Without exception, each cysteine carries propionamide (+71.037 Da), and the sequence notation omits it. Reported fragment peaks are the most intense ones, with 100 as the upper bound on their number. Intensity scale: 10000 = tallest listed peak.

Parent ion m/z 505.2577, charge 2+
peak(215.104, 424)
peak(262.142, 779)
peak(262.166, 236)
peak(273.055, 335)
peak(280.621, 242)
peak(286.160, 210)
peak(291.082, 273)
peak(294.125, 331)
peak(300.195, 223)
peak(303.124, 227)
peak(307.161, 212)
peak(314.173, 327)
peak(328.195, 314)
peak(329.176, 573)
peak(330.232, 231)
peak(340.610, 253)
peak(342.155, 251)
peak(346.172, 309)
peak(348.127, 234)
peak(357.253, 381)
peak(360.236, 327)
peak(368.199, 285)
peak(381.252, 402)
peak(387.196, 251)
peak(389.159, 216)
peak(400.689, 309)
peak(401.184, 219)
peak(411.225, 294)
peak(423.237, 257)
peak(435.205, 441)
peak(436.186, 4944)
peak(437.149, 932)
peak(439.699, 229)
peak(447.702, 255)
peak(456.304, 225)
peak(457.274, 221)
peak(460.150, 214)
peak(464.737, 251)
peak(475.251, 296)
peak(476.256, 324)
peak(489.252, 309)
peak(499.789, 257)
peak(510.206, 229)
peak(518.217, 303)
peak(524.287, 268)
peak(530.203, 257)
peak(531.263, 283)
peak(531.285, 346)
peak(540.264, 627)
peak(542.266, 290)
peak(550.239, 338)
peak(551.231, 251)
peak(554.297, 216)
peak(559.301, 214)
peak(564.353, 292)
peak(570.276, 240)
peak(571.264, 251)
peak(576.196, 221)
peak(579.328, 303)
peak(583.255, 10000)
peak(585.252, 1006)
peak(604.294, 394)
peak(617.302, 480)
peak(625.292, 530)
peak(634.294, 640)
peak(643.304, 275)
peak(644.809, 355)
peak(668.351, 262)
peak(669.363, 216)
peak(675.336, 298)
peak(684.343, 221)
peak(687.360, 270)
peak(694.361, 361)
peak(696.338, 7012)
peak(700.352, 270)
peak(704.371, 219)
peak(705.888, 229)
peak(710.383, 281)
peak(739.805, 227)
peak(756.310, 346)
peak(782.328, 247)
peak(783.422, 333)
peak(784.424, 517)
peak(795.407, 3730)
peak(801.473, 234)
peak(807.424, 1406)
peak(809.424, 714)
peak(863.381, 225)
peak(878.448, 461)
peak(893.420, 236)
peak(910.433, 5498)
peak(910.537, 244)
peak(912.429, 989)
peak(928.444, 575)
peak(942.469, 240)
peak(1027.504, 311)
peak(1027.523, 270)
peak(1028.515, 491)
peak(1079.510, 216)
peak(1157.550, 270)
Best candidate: VDVIFCDK
How sure: high
PTMs: only the fixed ones
Molecular formula: C45H72N10O14S
Calculated monoisotopic mass: 1008.4950 Da
Precursor error: +5.8 ppm
Bonds covered: 6 of 7
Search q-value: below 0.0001
Taxon: Homo sapiens
Observed mass: 1008.501 Da
Order not fixed by the main ion series: D7-K8
Marked peaks: 215.104 (b2), 262.142 (y2), 314.173 (b3), 435.205 (int. IFC), 436.186 (y3), 437.149 (int. FCD), 475.251 (int. DVIF), 583.255 (y4), 696.338 (y5), 795.407 (y6), 910.433 (y7)

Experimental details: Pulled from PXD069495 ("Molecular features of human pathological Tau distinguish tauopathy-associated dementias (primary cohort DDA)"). The specimen is from Homo sapiens. Conditions of this sample: material: cerebral cortex; clinical group: Alzheimer disease; extract: sarkosyl-insoluble fraction. Digestion: trypsin. Analysis was carried out on timsTOF Pro.